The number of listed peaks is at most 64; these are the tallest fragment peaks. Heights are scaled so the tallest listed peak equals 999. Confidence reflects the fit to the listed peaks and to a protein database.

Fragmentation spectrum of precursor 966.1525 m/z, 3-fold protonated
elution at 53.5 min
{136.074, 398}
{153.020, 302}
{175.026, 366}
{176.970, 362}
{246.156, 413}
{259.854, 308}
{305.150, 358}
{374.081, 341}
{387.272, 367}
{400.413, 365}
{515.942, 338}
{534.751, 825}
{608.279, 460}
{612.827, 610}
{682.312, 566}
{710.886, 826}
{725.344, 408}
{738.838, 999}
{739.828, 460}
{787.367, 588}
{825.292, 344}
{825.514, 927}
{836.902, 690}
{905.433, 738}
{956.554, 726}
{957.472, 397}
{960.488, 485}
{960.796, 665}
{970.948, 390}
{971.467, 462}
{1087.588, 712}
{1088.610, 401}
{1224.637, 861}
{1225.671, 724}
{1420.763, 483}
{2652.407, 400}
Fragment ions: y3 +VIR (387.272) | y7 (825.514) | y8 +M (956.554) | y9 +M (1087.588) | y10 +H (1224.637) | y10^2+ (612.827) | y12 +PV (1420.763) | y12^2+ (710.886) | b9^2+ (534.751) | b10^2+ +F (608.279) | b12^2+ +FN (738.838) | b13^2+ +P (787.367) | b14^2+ +V (836.902) | b15^2+ +H (905.433) | b16^2+ +M (970.948)
What it could be:
1) RPENFVGMHFFNPVHMMPLVEVIR (90%)
Modified residues: none
Calculated mass: 2895.4499 Da
Precursor mass error: -4.9 ppm
Bonds covered: 9 of 23
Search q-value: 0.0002
Order not fixed by the main ion series: R1-H9, F11-N12, P18-E21, V22-R24

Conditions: Proteolysis: trypsin. The measurements used Orbitrap Exploris 480 as the mass spectrometer and HCD for fragmentation.